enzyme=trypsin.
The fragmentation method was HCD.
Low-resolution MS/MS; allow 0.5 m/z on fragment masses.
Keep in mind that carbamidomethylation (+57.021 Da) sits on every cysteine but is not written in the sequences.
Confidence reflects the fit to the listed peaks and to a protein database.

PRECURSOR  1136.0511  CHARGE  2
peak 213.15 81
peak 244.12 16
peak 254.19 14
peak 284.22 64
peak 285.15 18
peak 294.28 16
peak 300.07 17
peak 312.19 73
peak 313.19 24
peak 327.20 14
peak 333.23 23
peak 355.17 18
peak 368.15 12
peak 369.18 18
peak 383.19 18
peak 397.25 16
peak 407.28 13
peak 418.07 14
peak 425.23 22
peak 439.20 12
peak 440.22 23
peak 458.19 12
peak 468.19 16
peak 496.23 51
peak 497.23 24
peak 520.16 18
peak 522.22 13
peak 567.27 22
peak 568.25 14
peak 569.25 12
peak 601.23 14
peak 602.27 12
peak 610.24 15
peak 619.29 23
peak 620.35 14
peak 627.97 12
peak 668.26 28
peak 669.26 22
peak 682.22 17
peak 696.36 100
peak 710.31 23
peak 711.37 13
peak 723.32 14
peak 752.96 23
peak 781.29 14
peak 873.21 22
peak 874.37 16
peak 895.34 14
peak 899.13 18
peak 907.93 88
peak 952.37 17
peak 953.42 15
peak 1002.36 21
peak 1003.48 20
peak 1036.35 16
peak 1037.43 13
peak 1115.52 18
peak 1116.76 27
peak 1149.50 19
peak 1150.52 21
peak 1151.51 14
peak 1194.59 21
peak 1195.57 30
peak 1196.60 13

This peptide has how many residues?
It has 21 residues.

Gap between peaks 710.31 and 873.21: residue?
Peak-to-peak difference 162.90; matches tyrosine (Y), residue mass 163.06.

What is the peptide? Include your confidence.
1. LADGTPNGMEGLLEYSTDLFK | very high, 99%

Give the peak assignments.
294.28,y2
300.07,b3
407.28,y3
440.22,b5-H2O
458.19,b5
522.22,y4
710.31,y6
711.37,y6 M+1
873.21,y7
874.37,y7 M+1
907.93,y16(2+)
1002.36,y8
1115.52,y9

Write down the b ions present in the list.
b3 and b5.